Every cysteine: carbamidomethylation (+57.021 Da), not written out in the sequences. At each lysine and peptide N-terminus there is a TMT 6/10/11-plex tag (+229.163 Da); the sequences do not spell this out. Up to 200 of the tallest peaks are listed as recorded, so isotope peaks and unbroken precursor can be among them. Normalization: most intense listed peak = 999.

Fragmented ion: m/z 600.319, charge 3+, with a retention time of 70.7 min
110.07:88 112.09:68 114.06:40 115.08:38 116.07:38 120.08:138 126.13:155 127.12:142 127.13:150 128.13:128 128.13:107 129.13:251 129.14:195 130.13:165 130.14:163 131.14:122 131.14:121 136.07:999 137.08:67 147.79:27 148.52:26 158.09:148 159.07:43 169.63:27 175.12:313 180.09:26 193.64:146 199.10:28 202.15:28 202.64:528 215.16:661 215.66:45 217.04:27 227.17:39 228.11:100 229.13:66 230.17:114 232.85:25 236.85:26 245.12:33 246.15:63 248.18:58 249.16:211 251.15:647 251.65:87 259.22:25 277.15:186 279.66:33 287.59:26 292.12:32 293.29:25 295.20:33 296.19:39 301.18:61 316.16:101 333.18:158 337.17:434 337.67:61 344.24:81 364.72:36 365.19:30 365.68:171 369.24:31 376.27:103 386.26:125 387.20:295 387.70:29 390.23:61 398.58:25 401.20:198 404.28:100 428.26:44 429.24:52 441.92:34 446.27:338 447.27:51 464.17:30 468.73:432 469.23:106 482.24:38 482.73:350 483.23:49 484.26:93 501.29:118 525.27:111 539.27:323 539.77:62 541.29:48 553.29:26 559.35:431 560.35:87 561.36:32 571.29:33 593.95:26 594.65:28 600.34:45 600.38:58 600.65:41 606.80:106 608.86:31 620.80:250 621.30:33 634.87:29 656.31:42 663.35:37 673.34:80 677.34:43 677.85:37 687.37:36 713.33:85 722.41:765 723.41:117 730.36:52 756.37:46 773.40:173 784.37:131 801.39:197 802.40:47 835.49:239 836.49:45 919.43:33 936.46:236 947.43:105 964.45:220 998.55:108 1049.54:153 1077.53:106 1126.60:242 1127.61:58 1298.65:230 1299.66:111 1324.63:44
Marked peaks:
175.12	y1 +R
246.15	y2 +A
333.18	y3 +S
446.27	y4 +L
559.35	y5 +L
722.41	y6 +Y
835.49	y7 +L
998.55	y8 +Y
1126.60	y10 +GA
1298.65	y12 +GD
386.26	b1 +R
193.64	b1^2
501.29	b2 +N[Deamidated]
251.15	b2^2
279.66	b3^2 +G
673.34	b4 +D
337.17	b4^2
730.36	b5 +G
365.68	b5^2
801.39	b6 +A
401.20	b6^2
964.45	b7 +Y
482.73	b7^2
1077.53	b8 +L
539.27	b8^2
620.80	b9^2 +Y
677.34	b10^2 +L
158.09	y1-NH3
229.13	y2-NH3
316.16	y3-NH3
428.26	y4-H2O
429.24	y4-NH3
484.26	b2-NH3
541.29	b3-NH3
656.31	b4-NH3
713.33	b5-NH3
784.37	b6-NH3
947.43	b7-NH3
773.40	a6
936.46	a7
1049.54	a8
159.07	int. SA
227.17	int. LL
249.16	int. YL-CO
277.15	int. YL
292.12	int. GAY
390.23	int. LYL
553.29	int. YLYL
112.09	immonium R-NH3
136.07	immonium Y
230.17	whole tag
126.13	reporter
127.12	reporter
127.13	reporter
128.13	reporter
128.13	reporter
129.13	reporter
129.14	reporter
130.13	reporter
130.14	reporter
131.14	reporter
131.14	reporter
137.08	immonium Y isotope
251.65	b2^2 isotope
337.67	b4^2 isotope
447.27	y4 isotope
483.23	b7^2 isotope
539.77	b8^2 isotope
560.35	y5 isotope
561.36	y5 2nd isotope
621.30	b9^2 isotope
677.85	b10^2 isotope
723.41	y6 isotope
802.40	b6 isotope
836.49	y7 isotope
1127.61	y10 isotope
1299.66	y12 isotope
Assignment: RN[Deamidated]GDGAYLYLLSAR
Conf.: 0.99
Other possibilities: none
Mods: deamidation on N2
Explained intensity: 74%
Source protein: RanBP-type and C3HC4-type zinc finger-containing protein 1 (Rbck1, Q9WUB0)
Observed mass: 1797.935 Da

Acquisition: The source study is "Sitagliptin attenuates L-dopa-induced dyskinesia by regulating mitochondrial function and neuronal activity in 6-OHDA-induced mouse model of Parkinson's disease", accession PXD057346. This sample is of Mus musculus origin. Recorded for this sample: run type: fraction series; material: striatum; mixed conditions: vehicle + L-dopa and sitagliptin + L-dopa; fraction: fraction 03. enzyme=trypsin. These are HCD spectra acquired on Orbitrap Exploris 240.